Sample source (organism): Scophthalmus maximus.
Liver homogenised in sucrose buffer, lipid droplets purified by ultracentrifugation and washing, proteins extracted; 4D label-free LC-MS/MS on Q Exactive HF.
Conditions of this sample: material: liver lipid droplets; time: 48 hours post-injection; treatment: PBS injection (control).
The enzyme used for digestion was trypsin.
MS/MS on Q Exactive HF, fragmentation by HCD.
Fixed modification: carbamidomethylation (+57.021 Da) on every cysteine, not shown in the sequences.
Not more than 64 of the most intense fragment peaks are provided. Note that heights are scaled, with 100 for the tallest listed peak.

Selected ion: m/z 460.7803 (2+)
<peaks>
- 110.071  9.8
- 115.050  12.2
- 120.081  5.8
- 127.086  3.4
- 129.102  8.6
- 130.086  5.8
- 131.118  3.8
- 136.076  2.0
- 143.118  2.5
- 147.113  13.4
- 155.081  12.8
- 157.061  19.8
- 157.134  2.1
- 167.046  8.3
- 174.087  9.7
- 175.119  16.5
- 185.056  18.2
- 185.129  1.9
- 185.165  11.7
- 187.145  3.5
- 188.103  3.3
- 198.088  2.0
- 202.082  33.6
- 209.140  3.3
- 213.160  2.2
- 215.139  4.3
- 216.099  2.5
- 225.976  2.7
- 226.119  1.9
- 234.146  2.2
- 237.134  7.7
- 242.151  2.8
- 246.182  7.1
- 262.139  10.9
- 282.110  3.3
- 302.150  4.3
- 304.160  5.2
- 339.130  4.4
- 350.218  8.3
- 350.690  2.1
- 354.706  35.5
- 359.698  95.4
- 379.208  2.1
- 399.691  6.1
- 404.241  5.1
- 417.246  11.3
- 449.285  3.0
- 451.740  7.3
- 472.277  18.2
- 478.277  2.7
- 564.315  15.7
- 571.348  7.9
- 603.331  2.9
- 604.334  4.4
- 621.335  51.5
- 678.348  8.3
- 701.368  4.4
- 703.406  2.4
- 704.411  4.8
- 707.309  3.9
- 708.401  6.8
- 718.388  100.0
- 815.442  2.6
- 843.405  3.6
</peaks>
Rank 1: LVHVPLDK (prob. 0.99)
PTMs: none
Share of listed intensity explained: 21%
Cleavages seen: 6 of 7
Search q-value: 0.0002
Ions assigned: 147.113 y1, 262.139 y2, 472.277 y4, 571.348 y5, 708.401 y6, 354.706 y6^2+, 404.241 y7^2+, 213.160 b2, 350.218 b3, 449.285 b4, 129.102 y1-18, 130.086 y1-17, 185.165 a2, 110.071 imm. H
Likely also present: SNPGFLER (2+), giving 175.119 y1, 202.082 b2, 304.160 y2, 417.246 y3, 564.315 y4, 621.335 y5, 718.388 y6